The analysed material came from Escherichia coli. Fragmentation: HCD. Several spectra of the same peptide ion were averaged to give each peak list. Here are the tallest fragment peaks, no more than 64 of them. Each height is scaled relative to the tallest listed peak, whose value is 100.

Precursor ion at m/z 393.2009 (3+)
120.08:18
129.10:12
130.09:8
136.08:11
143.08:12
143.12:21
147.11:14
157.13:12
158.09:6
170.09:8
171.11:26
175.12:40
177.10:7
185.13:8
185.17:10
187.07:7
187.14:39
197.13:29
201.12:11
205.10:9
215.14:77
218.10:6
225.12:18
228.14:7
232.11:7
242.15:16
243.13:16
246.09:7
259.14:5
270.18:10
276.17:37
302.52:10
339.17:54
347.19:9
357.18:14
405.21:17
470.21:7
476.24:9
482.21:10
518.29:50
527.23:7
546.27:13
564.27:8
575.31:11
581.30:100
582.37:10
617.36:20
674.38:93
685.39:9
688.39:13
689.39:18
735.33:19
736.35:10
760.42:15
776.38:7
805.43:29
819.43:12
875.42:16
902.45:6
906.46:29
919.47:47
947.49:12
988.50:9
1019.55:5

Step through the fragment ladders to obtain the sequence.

The neutral mass is 1176.581 Da for the 3+ precursor at m/z 393.2009.

We read the y series from the C-terminus, starting from water plus a proton (19.018):
y1 175.12: +156.10 = R
y2 276.17: +101.05 = T
y3 405.21: +129.04 = E
y4 518.29: +113.08 = L/I
y5 617.36: +99.07 = V
y6 674.38: +57.02 = G
Last y ion to MH+: 503.21 = a gap that this step does not resolve

b series | from N-terminus | start H+ (1.007):
b2 243.13: +242.12 = possibly E + L/I, or K + N
b3 357.18: +114.05 = N

From b 357.18, y 674.38 and the neutral mass: 147.04 = M(+15.99)

From these steps alone: [gap 242.12]NM[Oxidation]GVLETR. Leu and Ile weigh the same, so both are written L.

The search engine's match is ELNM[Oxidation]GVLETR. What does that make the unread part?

242.12 = EL (calculated 242.127)
Its calculated mass is 1176.581 Da, and the precursor gives 1176.581.

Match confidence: confident, 99%
Fragment assignments: 175.12 = y1 | 276.17 = y2 | 405.21 = y3 | 518.29 = y4 | 617.36 = y5 | 674.38 = y6 | 243.13 = b2 | 357.18 = b3 | 158.09 = y1-NH3 | 259.14 = y2-NH3 | 225.12 = b2-H2O | 339.17 = b3-H2O | 215.14 = a2 | 270.18 = int(GVL)